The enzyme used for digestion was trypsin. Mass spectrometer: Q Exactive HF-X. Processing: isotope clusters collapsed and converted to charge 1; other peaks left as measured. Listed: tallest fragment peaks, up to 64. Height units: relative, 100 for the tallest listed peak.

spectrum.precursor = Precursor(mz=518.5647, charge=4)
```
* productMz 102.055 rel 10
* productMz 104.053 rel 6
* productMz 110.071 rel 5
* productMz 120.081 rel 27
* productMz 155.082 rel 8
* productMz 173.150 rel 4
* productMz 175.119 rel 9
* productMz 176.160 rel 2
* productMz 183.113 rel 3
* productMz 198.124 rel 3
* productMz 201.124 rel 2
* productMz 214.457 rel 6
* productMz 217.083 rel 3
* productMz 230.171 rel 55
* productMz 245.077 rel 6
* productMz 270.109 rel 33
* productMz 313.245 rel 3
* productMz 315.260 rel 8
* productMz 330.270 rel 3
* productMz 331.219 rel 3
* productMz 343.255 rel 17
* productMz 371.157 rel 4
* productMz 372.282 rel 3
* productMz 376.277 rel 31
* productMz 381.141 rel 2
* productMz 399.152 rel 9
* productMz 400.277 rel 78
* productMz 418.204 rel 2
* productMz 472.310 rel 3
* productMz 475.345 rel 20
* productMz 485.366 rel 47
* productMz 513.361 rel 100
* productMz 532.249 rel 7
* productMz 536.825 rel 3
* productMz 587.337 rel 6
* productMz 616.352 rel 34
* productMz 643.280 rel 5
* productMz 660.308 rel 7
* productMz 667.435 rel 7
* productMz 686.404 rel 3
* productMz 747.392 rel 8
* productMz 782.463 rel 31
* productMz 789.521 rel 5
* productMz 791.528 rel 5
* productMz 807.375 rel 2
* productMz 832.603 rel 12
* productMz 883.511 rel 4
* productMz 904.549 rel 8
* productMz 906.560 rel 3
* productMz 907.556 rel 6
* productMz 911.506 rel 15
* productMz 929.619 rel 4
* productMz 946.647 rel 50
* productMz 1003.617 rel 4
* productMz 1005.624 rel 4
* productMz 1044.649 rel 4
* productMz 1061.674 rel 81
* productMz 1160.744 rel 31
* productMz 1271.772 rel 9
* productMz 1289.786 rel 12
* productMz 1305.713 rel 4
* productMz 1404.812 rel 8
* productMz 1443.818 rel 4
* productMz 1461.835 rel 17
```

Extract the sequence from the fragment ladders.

The 4+ precursor at m/z 518.5647 corresponds to a neutral mass of 2070.230 Da.

y ladder as read from the C-terminus, with water plus a proton (19.018) as the base:
y1 376.277: +357.259 = K(+229.16)
y2 475.345: +99.068 = V
y3 832.603: +357.258 = K(+229.16)
y4 946.647: +114.044 = N
y5 1061.674: +115.027 = D
y6 1160.744: +99.070 = V
y7 1289.786: +129.042 = E
y8 1404.812: +115.026 = D
y9 1461.835: +57.023 = G
Final y -> MH+: 609.40 = residues not identified by this step

b-ion series, N-terminus onward, starting at 1.007 (a proton):
b1 343.255: +342.248 = L/I with the terminal +229.16
b2 400.277: +57.022 = G
b3 513.361: +113.084 = L/I
b5 667.435: +154.074 = possibly G + P (order not shown)
b6 782.463: +115.028 = D
b7 911.506: +129.043 = E

Between the cleavages of b 513.361 and y 1461.835, by the precursor mass: 97.05 = P

So the match is (tmt)-LGLPGDEVDNK(tmt)VK(tmt), and its mass works out to 2070.229 Da. These steps cannot tell L from I.

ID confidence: 99%
Labelled peaks: y1 (376.277), y2 (475.345), y3 (832.603), y4 (946.647), y5 (1061.674), y6 (1160.744), y7 (1289.786), y8 (1404.812), y9 (1461.835), b1 (343.255), b2 (400.277), b3 (513.361), b5 (667.435), b6 (782.463), b7 (911.506), y4-NH3 (929.619), y5-NH3 (1044.649), y7-H2O (1271.772), y9-H2O (1443.818), a1 (315.260), a2 (372.282), a3 (485.366), a7 (883.511), int(PG) (155.082), int(DE-CO) (217.083), int(DE) (245.077), int(PGD) (270.109), int(PGDE) (399.152), int(NK(tmt)) (472.310), int(DNK(tmt)) (587.337), int(VDNK(tmt)) (686.404), imm E (102.055), tag ion (230.171)